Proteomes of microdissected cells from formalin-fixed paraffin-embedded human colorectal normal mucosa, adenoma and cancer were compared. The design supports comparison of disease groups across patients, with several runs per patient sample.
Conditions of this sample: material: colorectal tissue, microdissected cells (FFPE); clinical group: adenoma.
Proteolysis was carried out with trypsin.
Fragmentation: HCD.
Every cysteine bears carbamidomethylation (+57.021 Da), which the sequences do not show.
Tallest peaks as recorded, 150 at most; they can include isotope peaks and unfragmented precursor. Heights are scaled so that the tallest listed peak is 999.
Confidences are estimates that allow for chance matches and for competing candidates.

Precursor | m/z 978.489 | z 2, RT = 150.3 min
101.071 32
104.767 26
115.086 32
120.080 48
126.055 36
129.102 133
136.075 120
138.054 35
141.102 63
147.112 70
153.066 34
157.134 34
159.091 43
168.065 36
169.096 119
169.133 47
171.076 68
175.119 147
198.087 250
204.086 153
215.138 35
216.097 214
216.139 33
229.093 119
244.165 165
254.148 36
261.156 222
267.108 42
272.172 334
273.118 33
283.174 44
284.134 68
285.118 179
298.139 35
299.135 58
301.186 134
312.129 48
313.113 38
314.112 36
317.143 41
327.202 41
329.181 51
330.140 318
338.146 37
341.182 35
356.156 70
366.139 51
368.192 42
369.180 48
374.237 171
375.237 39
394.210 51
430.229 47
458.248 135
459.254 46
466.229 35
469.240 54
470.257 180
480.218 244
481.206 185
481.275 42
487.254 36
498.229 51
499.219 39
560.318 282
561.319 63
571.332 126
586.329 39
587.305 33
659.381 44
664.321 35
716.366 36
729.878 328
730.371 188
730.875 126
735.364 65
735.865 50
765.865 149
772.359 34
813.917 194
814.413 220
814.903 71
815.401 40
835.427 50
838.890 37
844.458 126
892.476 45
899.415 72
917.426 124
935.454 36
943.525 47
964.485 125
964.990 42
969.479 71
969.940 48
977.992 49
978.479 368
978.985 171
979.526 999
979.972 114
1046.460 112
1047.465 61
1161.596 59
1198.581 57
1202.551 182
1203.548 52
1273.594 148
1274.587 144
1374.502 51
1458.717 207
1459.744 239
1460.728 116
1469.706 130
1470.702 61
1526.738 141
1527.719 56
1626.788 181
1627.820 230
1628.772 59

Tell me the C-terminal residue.
K = lysine.

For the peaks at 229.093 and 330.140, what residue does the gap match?
Between the peaks lies a gap of 101.047, matching threonine (T), for which the residue mass is 101.048.

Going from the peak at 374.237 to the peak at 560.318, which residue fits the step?
Delta = 186.081; match: tryptophan (W) (residue mass 186.079).

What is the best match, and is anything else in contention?
1. GGNTPAPAESMVNAVWINK (prob. 99%)

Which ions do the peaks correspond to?
129.102 y1-H2O; 147.112 y1; 159.091 W immonium; 229.093 b3; 261.156 y2; 273.118 internal-GNT; 298.139 internal-PAE; 312.129 b4-H2O; 313.113 b4-NH3; 330.140 b4; 374.237 y3; 375.237 y3 isotope; 466.229 internal-PAPAE; 480.218 b6-H2O; 481.206 b6-NH3; 498.229 b6; 560.318 y4; 561.319 y4 isotope; 659.381 y5; 729.878 y13(2+); 813.917 y15(2+); 814.413 y15(2+) isotope; 844.458 y7; 943.525 y8; 969.479 parent-H2O(2+); 978.479 parent(2+); 978.985 parent(2+) isotope; 1161.596 y10; 1458.717 y13